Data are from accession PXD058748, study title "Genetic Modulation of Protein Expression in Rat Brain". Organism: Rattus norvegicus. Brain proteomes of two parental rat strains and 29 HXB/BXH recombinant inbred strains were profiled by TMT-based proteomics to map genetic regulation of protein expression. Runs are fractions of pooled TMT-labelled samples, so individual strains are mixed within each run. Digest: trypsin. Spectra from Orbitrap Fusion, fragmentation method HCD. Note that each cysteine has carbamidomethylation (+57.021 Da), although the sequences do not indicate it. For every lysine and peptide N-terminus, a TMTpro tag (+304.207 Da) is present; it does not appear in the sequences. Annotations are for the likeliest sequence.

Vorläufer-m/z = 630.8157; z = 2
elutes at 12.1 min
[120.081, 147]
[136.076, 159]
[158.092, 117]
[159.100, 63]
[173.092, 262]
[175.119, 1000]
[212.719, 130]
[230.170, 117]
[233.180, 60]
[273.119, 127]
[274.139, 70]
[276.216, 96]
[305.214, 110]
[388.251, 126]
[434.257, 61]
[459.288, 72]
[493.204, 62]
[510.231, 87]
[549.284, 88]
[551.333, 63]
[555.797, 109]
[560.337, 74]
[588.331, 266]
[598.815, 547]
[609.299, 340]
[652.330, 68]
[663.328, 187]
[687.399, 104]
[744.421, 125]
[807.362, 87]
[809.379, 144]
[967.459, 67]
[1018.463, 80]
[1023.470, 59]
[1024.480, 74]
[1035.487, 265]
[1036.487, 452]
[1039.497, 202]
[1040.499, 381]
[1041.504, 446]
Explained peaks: 175.119 is y1 | 510.231 is y4 | 609.299 is y5 | 809.379 is y7 | 652.330 is b3 | 158.092 is y1-NH3 | 273.119 is y2-NH3 | 493.204 is y4-NH3 | 459.288 is b2-CH4SO | 588.331 is b3-CH4SO | 687.399 is b4-CH4SO | 744.421 is b5-CH4SO | 598.815 is prec-CH4SO^2+ | 136.076 is immonium Y | 305.214 is tag ion
Best match: M[Oxidation]AEVGYDR
Est. probability: 99%
PTMs: oxidation on M1; Theoretical neutral mass: 1259.6141 Da; Bonds covered: 4 of 7; Protein match: cGMP-dependent 3',5'-cyclic phosphodiesterase (Pde2a, Q01062); Location: 771-778; Observed mass: 1259.617 Da; Residues the ladder does not order: A2-E3, G5-D7